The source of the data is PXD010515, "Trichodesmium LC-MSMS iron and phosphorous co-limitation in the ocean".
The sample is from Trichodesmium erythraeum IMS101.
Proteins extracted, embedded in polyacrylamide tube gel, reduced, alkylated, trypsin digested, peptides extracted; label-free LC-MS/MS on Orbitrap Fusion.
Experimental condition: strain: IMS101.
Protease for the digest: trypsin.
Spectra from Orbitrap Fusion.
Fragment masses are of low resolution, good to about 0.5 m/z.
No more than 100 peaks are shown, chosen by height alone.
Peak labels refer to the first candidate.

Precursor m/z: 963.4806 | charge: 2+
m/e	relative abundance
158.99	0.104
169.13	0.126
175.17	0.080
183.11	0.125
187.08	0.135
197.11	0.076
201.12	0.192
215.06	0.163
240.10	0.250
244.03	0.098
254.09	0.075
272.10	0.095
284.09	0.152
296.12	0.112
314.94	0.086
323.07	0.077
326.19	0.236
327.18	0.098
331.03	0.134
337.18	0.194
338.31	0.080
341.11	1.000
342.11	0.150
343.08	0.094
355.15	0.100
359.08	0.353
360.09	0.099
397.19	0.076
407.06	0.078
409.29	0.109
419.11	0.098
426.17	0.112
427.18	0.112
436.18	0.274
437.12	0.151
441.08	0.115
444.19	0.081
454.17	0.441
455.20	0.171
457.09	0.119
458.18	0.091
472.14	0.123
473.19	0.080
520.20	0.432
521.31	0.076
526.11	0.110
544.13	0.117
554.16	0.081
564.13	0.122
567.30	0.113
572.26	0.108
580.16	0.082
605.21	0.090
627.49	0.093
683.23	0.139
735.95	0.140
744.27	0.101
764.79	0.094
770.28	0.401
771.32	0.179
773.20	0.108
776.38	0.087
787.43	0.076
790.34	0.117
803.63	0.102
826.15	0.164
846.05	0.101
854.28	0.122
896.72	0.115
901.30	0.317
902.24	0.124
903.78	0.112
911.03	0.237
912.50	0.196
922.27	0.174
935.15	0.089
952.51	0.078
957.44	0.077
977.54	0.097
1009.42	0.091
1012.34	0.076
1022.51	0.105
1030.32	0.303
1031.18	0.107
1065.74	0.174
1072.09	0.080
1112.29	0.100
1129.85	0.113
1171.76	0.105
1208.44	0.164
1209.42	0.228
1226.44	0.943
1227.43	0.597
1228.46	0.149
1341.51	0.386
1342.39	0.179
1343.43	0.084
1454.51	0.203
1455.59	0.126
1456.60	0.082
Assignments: 419.11 y4; 520.20 y5 +T; 683.23 y6 +Y; 770.28 y7 +S; 901.30 y8 +M; 1030.32 y9 +E; 1226.44 y11 +PV; 1341.51 y12 +D; 1454.51 y13 +I; 158.99 b2 +GT; 359.08 b4 +VT; 472.14 b5 +I; 1012.34 y9-H2O; 1208.44 y11-H2O; 1209.42 y11-NH3; 240.10 b3-H2O; 341.11 b4-H2O; 454.17 b5-H2O; 567.30 b6-H2O; 331.03 a4; 444.19 a5; 360.09 b4 iso1; 455.20 b5-H2O iso1; 521.31 y5 iso1; 771.32 y7 iso1; 902.24 y8 iso1; 1031.18 y9 iso1; 1227.43 y11 iso1; 1342.39 y12 iso1; 1455.59 y13 iso1
What it could be: {"GTVTIIDPVEMSYTNSAK": 0.99}
Mods: none
Elemental formula: C83H136N20O30S
Cleavages seen: 11 of 17
Taxon: Trichodesmium erythraeum